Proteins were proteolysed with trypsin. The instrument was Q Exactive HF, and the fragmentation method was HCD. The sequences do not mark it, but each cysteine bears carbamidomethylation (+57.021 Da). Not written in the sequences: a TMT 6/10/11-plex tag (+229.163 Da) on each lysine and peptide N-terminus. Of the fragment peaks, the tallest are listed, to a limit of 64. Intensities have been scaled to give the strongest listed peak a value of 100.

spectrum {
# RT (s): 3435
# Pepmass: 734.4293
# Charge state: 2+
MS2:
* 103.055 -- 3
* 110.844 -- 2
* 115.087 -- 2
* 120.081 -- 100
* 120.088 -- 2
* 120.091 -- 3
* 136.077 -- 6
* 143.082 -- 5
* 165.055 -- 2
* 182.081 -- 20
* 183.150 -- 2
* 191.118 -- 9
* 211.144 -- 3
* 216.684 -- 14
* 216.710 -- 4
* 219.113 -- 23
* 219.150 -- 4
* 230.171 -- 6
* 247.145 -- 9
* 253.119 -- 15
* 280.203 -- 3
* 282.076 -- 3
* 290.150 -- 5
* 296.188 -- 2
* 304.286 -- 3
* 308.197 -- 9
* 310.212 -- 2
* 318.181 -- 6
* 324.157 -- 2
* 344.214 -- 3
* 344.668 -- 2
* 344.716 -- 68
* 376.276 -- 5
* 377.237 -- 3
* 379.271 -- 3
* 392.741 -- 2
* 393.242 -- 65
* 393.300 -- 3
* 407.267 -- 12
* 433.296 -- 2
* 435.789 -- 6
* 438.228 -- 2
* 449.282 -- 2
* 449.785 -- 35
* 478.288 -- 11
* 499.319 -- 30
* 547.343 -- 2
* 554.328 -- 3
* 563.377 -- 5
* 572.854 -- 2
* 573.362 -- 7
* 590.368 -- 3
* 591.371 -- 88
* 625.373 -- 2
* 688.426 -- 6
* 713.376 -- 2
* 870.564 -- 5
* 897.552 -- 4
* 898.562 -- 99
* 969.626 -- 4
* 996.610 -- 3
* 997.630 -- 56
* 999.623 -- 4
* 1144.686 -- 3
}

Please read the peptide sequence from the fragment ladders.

Precursor m/z = 734.4293, charge = 2+, neutral mass = 1466.844 Da.

y fragments, read from the C-terminus, starting with one water and one proton (19.018):
y1 182.081: +163.063 = Y
y2 253.119: +71.038 = A
y3 324.157: +71.038 = A
Subtract the last y ion from the whole peptide (MH+): 1143.69 = unidentified residues

b ions read from the N-terminal end; the starting point is a proton (1.007):
b1 377.237: +376.230 = F with the terminal +229.16
b2 478.288: +101.051 = T
b3 591.371: +113.083 = L/I
b4 688.426: +97.055 = P
b6 898.562: +210.136 = a gap (could be L/I + P, in either order)
b7 997.630: +99.068 = V

From b 997.630, y 324.157 and the neutral mass: 147.07 = F

Putting the steps together: FTLP[210.136]VFAAY. This is not a full sequence. L = Leu or Ile.

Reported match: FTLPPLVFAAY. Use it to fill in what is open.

210.136 Da is PL, whose residues add up to 210.137.
The whole peptide comes to 1466.838 Da, against 1466.844 measured.

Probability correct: 0.99
Annotation:
ion	m/z
y1	182.081
y2	253.119
y3	324.157
b1	377.237
b2	478.288
b3	591.371
b4	688.426
b6	898.562
b7	997.630
b3-H2O	573.362
a3	563.377
a6	870.564
internal AA-CO	115.087
internal AA	143.082
internal LP-CO	183.150
internal FA-CO	191.118
internal LP	211.144
internal FA	219.113
internal VF-CO	219.150
internal VF	247.145
internal FAA	290.150
internal LPP	308.197
internal PLV	310.212
internal VFA	318.181
internal PPLV	407.267
internal PPLVFA	625.373
F immonium	120.081
Y immonium	136.077
cleaved tag	230.171